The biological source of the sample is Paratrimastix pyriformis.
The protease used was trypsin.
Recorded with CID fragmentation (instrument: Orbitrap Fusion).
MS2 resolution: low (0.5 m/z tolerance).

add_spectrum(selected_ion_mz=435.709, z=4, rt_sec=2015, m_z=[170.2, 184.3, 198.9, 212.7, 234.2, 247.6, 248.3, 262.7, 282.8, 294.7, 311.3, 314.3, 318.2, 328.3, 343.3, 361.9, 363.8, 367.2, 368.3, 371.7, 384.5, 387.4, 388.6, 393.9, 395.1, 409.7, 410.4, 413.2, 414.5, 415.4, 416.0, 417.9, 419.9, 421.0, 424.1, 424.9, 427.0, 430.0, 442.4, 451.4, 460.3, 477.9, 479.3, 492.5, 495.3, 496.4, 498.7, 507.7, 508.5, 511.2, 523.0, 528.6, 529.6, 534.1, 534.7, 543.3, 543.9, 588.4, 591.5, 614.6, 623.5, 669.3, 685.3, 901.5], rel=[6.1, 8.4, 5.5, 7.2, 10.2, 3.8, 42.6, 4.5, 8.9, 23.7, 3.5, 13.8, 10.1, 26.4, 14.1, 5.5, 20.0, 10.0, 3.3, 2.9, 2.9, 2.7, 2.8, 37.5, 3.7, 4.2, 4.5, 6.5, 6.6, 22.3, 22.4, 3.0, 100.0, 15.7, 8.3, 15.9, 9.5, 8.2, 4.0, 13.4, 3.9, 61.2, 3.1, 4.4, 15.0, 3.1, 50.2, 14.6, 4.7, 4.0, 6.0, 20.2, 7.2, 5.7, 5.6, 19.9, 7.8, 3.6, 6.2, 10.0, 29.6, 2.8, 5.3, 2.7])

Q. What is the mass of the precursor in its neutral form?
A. 1738.807 Da, the result of (m/z minus 1.00728) times 4.

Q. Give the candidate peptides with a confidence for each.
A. [+229.1629]-HGAC[+57.0215]ALDTPHM[+15.9949]ER (prob. 99%)

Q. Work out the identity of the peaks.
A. y4 588.4, y4++ 294.7, y5 685.3, y5++ 343.3, y6++ 393.9, y7 901.5, y8++ 507.7, y9++ 543.3, y10++ 623.5, y10+++ 416.0, b1 367.2, b1++ 184.3, b2 424.1, b3 495.3, b3++ 248.3, b4++ 328.3, b5++ 363.8, b6++ 419.9, b7++ 477.9, b8++ 528.6, y7++ or y3 451.4, b1 13C 368.3, b3 13C 496.4

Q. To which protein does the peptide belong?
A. Histidine ammonia-lyase (PAPYR_117, A0ABQ8UWS1), residues 622 to 634.

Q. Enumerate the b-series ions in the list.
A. b1, b2, b3, b4, b5, b6, b7 and b8.

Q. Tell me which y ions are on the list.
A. y4, y5, y6, y7, y8, y9 and y10.